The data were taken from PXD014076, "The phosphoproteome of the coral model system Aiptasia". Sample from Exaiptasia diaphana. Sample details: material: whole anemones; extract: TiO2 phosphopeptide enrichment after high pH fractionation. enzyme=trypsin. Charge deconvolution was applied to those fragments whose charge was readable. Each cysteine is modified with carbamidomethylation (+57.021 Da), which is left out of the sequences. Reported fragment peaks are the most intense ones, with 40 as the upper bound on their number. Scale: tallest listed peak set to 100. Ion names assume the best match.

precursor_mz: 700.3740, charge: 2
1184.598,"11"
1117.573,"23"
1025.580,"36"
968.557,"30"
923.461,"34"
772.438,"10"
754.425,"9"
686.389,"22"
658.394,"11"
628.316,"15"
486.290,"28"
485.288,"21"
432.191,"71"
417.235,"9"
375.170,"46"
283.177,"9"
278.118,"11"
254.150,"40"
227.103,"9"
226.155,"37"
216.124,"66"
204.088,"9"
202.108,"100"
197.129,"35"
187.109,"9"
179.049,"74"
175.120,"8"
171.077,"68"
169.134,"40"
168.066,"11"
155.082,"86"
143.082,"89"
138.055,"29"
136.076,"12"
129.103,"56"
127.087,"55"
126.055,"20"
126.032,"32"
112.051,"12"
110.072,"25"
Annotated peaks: [(179.049, "y1 +C"), (278.118, "y2 +V"), (375.170, "y3 +P"), (432.191, "y4 +G"), (628.316, "y6 +PV"), (923.461, "y9 +PPT"), (1117.573, "y11 +PP"), (155.082, "b2 +GP"), (283.177, "b3 +K"), (772.438, "b8"), (968.557, "b10 +PV"), (1025.580, "b11 +G"), (754.425, "b8-H2O"), (127.087, "a2"), (254.150, "int(PVG)")]
Best candidate: GPKPPPPTPVGPVC
P(correct): 0.99
Lower-ranked matches: n/a
Molecular formula: C64H102N16O17S
Calculated monoisotopic mass: 1398.7330 Da
Share of listed intensity explained: 42%
Backbone bonds with an ion: 8 of 13
From protein: VWFA domain-containing protein (A0A913XQ42)
Species: Exaiptasia diaphana
Residues the ladder does not order: G1-P2, P6-T8, P9-V10